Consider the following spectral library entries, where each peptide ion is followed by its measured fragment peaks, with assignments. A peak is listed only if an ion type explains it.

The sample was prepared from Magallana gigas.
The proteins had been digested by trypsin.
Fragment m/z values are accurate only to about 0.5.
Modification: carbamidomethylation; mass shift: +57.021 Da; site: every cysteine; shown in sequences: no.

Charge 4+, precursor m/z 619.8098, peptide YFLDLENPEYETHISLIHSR
283.21 <13> a2; 311.23 <10> b2;
528.16 <28> y13^3; 539.13 <5> b4;
566.06 <13> y14^3; 597.04 <5> y10^2;
646.89 <12> y16^3; 652.36 <4> b5;
678.30 <10> y11^2; 685.33 <20> y17^3;
723.00 <100> y18^3; 781.28 <5> b6;
791.65 <31> y13^2; 848.63 <12> y14^2;
913.10 <7> y15^2; 969.67 <4> y16^2
Match confidence: 0.99

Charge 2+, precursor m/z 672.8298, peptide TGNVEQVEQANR
273.21 <11> b3; 360.35 <24> y3;
372.29 <16> b4; 483.40 <12> b5-H2O;
484.34 <13> b5-NH3; 488.32 <31> y4;
489.32 <12> y4 isotope; 501.35 <13> b5;
611.40 <11> b6-H2O; 617.38 <64> y5;
618.35 <23> y5 isotope; 629.50 <27> b6;
664.12 <100> precursor-H2O^2; 711.42 <15> b7-NH3;
716.47 <31> y6; 717.46 <13> y6 isotope;
728.45 <11> b7; 844.50 <47> y7;
845.45 <23> y7 isotope; 857.46 <18> b8;
973.53 <64> y8; 974.51 <32> y8 isotope;
985.51 <16> b9; 1056.58 <17> b10;
1072.59 <10> y9
Match confidence: 0.99

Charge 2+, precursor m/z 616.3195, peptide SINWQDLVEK
201.14 <7> b2; 276.18 <6> y2;
315.24 <9> b3; 375.29 <10> y3;
473.31 <5> a4; 488.34 <6> y4;
501.27 <10> b4; 516.34 <100> y8^2;
585.42 <4> y5-H2O; 603.36 <21> y5;
607.64 <62> precursor-H2O^2; 714.46 <4> y6-NH3;
731.43 <29> y6; 732.40 <5> y6 isotope;
744.44 <4> b6; 839.38 <5> b7-H2O;
857.48 <4> b7; 917.47 <29> y7;
918.46 <7> y7 isotope; 938.45 <6> b8-H2O;
956.46 <4> b8; 1014.46 <4> y8-NH3;
1031.46 <77> y8; 1032.44 <22> y8 isotope;
1085.54 <4> b9
Match confidence: 0.99